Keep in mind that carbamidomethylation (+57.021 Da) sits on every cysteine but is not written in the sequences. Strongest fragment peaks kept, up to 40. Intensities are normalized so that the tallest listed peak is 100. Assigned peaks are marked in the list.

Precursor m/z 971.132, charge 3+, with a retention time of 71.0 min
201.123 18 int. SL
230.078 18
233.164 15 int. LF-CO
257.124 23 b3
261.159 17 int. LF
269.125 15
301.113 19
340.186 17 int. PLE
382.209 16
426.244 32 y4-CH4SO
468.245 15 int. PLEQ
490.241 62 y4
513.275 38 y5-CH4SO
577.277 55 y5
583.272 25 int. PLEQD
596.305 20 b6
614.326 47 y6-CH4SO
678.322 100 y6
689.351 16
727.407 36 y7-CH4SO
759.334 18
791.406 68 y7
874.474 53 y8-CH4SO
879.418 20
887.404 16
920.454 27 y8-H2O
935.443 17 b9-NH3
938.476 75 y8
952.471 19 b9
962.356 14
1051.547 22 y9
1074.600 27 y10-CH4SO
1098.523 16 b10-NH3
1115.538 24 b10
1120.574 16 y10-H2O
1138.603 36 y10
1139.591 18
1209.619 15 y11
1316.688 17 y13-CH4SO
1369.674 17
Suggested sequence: ANAPLEQDLYSDDVGNASLFLTSPM[+15.9949]AR (confidence 90%)
Molecular formula: C125H195N33O45S
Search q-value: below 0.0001
Protein match: Enoyl-[acyl-carrier-protein] reductase (NADH) (PTTT1_LOCUS28402, A0A8J9S8F9)
Taxon: Phaeodactylum tricornutum
Measured neutral mass: 2910.374 Da
Stretches of unproven order: A1-A3, P4-E6, Q7-L9, S11-N16, P24-R27

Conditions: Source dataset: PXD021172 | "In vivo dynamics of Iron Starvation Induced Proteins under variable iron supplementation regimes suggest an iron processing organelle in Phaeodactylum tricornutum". The sample analysed here came from Phaeodactylum tricornutum. The study follows the in vivo localisation of fluorescently tagged iron starvation induced proteins in the diatom Phaeodactylum tricornutum under different iron sources and iron status. A global proteomic analysis compared iron-deficient cells with iron-deficient cells exposed to the siderophore-analogue gallium-desferrichrome (Ga(III)-DFCH) to identify cellular responses to siderophores. Sample details: material: cells. Digestion: trypsin. Instrument: Q Exactive Plus.